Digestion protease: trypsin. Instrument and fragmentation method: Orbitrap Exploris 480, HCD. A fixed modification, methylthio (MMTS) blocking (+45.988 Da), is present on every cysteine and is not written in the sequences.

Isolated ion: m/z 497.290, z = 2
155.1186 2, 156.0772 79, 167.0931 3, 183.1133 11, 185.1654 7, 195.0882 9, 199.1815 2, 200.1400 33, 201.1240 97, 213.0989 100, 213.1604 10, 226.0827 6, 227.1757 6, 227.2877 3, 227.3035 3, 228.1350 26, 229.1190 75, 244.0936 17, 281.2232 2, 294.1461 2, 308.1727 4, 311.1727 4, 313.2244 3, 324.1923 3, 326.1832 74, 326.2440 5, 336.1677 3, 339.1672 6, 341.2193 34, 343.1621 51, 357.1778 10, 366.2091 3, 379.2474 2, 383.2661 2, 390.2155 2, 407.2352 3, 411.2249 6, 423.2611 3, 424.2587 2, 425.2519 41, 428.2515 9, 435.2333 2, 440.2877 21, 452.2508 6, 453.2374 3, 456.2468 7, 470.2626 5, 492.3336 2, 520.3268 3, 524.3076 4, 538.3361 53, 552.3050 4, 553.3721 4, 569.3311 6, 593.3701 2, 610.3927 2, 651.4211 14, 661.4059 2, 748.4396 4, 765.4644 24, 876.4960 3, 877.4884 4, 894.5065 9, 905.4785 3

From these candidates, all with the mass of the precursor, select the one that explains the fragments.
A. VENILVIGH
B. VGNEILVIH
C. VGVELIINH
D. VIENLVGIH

Option: A; peptide: VENILVIGH.

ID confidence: 0.99
Assignments: [(156.0772, "y1"), (185.1654, "int. LV-CO"), (195.0882, "y2-H2O"), (199.1815, "int. IL-CO"), (200.1400, "int. NI-CO"), (201.1240, "a2"), (213.0989, "y2"), (213.1604, "int. LV"), (226.0827, "int. EN-H2O"), (227.1757, "int. IL"), (228.1350, "int. NI"), (229.1190, "b2"), (244.0936, "int. EN"), (308.1727, "y3-H2O"), (326.1832, "y3"), (326.2440, "int. ILV"), (339.1672, "int. ENI-H2O"), (341.2193, "int. NIL"), (343.1621, "b3"), (357.1778, "int. ENI"), (383.2661, "int. LVIG"), (425.2519, "y4"), (428.2515, "a4"), (440.2877, "int. NILV"), (456.2468, "b4"), (470.2626, "int. ENIL"), (538.3361, "y5"), (552.3050, "b5-NH3"), (569.3311, "b5"), (651.4211, "y6"), (748.4396, "y7-NH3"), (765.4644, "y7"), (876.4960, "y8-H2O"), (877.4884, "y8-NH3"), (894.5065, "y8")]